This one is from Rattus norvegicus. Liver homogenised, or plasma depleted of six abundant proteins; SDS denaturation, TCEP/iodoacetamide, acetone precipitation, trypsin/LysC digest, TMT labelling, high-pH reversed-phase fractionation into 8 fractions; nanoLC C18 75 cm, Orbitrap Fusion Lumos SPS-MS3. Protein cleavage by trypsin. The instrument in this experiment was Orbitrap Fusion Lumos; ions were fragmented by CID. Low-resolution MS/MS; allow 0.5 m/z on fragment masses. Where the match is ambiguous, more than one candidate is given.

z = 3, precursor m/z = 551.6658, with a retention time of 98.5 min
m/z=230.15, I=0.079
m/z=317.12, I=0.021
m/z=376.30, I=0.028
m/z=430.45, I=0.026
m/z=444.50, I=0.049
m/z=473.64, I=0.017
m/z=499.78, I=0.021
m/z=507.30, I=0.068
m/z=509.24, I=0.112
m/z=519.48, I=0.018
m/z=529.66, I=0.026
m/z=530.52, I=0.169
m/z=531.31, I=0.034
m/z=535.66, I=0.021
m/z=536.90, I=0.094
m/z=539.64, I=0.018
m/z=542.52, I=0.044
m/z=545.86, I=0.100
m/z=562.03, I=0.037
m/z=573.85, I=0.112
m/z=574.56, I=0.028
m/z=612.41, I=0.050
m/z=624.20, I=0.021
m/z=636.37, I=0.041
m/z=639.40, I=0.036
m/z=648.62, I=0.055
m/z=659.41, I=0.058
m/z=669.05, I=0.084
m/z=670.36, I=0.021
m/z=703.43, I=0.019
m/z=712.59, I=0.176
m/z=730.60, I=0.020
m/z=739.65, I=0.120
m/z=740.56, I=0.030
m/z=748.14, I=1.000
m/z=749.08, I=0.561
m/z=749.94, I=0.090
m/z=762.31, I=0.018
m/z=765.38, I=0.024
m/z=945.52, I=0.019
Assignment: (+229.16)-SLTK(+229.16)EEMK(+229.16)
Confidence: 0.99
PTMs: a TMT 6/10/11-plex tag on the N-terminus, a TMT 6/10/11-plex tag on K4 and a TMT 6/10/11-plex tag on K8
Formula: C64[13C]12H132N13[15N]3O21S
Calculated mass: 1651.9787 Da
Error: -1.9 ppm
Intensity explained: 21%
Cleavages seen: 7 of 7
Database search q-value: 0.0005
Observed mass: 1651.976 Da
Termini: one end was not made by the enzyme
Order not shown by the fragments: none
Fragment annotation:
mz,ion
376.30,y1 +K(+229.16)
507.30,y2 +M
636.37,y3 +E
765.38,y4 +E
562.03,y5 2+ +K(+229.16)
612.41,y6 2+ +T
669.05,y7 2+ +L
317.12,b1 +(+229.16)-S
430.45,b2 +L
509.24,b5 2+ +TK(+229.16)E
573.85,b6 2+ +E
639.40,b7 2+ +M
545.86,precursor-H2O 3+